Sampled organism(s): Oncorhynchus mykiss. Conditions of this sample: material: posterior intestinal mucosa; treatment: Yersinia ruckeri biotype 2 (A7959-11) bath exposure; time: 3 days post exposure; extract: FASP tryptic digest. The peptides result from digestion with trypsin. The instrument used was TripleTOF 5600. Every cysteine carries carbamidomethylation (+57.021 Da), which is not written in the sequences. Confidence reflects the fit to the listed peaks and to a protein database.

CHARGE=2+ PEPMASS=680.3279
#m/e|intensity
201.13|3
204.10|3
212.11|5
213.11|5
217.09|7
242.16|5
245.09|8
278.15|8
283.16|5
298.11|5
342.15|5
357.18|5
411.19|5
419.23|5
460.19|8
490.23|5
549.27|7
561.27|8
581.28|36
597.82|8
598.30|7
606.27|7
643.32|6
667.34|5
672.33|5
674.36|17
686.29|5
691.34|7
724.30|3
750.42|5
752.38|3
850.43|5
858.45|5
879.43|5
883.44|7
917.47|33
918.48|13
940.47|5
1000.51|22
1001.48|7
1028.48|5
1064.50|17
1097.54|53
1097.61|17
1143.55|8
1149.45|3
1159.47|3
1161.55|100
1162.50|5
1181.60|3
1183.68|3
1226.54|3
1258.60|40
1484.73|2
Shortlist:
1) TPPM[Oxidation]GWLAWER, probability 99%
Chemical formula: C63H90N16O16S
Monoisotopic mass: 1358.6441 Da
Error: -2.1 ppm
From protein: Alpha-galactosidase (LOC110529695, A0A060X3E5)
Residues: 26-36
Organism: Oncorhynchus mykiss
Measured neutral mass: 1358.641 Da
Stretches of unproven order: G5-W6, W9-R11
Interpreted peaks: y9+ 1161.55, y9-CH4SO+ 1097.54, y10+ 1258.60, y9++ 581.28, y7+ 917.47, y5+ 674.36, y8+ 1064.50, y4+ 561.27, y9-H2O+ 1143.55, b3-H2O+ 278.15, y9-CH4SO++ 549.27, internal PPM[Oxidation] 342.15, y3+ 490.23, b6+ 686.29